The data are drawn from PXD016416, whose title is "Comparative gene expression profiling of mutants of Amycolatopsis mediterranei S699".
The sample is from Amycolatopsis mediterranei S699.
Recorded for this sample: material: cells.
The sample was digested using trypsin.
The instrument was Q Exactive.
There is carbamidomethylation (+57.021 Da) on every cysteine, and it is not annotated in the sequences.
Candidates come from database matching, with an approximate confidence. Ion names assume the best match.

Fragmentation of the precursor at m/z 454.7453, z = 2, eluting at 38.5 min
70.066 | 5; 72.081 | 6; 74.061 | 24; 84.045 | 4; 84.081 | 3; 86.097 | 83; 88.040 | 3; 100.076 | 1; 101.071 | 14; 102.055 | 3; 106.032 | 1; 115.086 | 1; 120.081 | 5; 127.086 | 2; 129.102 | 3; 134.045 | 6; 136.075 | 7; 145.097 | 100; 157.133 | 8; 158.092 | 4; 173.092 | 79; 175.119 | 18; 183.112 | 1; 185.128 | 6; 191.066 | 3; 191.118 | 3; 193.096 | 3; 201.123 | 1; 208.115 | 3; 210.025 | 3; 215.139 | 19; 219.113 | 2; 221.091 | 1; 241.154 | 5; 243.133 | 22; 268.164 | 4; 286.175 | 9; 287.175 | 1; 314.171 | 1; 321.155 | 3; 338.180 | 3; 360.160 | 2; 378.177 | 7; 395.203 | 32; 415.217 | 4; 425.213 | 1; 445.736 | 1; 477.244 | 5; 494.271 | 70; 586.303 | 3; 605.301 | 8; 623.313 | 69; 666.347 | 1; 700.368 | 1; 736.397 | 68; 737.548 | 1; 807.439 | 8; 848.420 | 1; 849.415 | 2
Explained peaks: y1 +R 175.119; y2 +Y 338.180; y3 +G 395.203; y4 +V 494.271; y5 +E 623.313; y6 +L 736.397; y7 +A 807.439; b2 +TA 173.092; b3 +L 286.175; b4 +E 415.217; y1-NH3 158.092; y2-NH3 321.155; y3-NH3 378.177; y4-NH3 477.244; y5-H2O 605.301; b3-H2O 268.164; a1 74.061; a2 145.097; p-H2O(2+) 445.736; int(AL-CO) 157.133; int(AL) 185.128; int(GY-CO) 193.096; int(LE-CO) 215.139; int(GY) 221.091; int(LE) 243.133; int(ALE) 314.171; V immonium 72.081; E-H2O immonium 84.045; L/I immonium 86.097; E immonium 102.055; Y immonium 136.075
Proposed sequence: TALEVGYR
Assignment confidence: 99%
Mods: none
Formula: C40H65N11O13
Mass error: -0.3 ppm
Share of listed intensity explained: 89%
Bonds covered: 7 of 7
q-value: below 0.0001
Protein match: Oxidoreductase (RAM_34775, A0A9R0P331)
Organism: Amycolatopsis mediterranei
Observed mass: 907.476 Da